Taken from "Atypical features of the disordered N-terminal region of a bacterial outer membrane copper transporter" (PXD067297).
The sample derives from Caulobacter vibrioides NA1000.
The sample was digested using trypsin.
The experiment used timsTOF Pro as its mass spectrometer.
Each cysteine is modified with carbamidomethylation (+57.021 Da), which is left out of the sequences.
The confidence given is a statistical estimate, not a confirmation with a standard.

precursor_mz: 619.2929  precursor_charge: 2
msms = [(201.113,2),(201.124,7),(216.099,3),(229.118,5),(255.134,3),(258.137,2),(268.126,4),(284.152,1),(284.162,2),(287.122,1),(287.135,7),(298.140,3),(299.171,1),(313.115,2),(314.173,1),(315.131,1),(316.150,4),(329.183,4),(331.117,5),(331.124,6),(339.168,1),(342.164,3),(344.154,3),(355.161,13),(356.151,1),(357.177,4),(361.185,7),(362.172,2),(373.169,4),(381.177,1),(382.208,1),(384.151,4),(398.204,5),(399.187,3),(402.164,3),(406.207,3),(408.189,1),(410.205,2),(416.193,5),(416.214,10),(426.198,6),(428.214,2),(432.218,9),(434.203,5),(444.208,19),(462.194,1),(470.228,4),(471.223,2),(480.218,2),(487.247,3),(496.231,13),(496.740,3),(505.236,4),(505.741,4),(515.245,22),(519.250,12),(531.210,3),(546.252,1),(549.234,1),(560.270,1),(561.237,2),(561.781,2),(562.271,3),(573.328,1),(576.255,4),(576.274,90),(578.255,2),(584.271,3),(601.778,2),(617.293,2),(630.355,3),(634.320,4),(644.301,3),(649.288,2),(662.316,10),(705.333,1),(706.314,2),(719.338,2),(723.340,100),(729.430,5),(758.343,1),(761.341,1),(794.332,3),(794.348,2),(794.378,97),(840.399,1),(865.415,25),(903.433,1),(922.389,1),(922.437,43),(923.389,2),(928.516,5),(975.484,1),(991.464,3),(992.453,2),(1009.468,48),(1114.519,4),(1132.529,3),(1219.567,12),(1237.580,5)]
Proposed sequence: DLSGAAFGSAGER [high, 99%]
Chemical formula: C51H80N16O20; Share of listed intensity explained: 79%; Bond coverage: 10 of 12; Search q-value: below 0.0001; Source protein: methylmalonate-semialdehyde dehydrogenase (CoA acylating) (CCNA_02357, A0A0H3CA89); Residues: 268-280; Organism: Caulobacter vibrioides; Neutral mass: 1236.571 Da; Order not shown by the fragments: G11-R13
Annotation:
361.185: y3 +GER
432.218: y4 +A
519.250: y5 +S
576.274: y6 +G
723.340: y7 +F
362.172: y7 2+
794.378: y8 +A
865.415: y9 +A
922.437: y10 +G
1009.468: y11 +S
505.236: y11 2+
561.781: y12 2+ +L
229.118: b2 +DL
316.150: b3 +S
373.169: b4 +G
444.208: b5 +A
515.245: b6 +A
662.316: b7 +F
719.338: b8 +G
287.135: y2-NH3
344.154: y3-NH3
705.333: y7-H2O
706.314: y7-NH3
991.464: y11-H2O
496.231: y11-H2O 2+
298.140: b3-H2O
355.161: b4-H2O
426.198: b5-H2O
644.301: b7-H2O
201.124: a2
416.214: a5
487.247: a6
634.320: a7
1237.580: parent
216.099: int. SGA
329.183: int. LSGA
505.741: y11 2+ iso1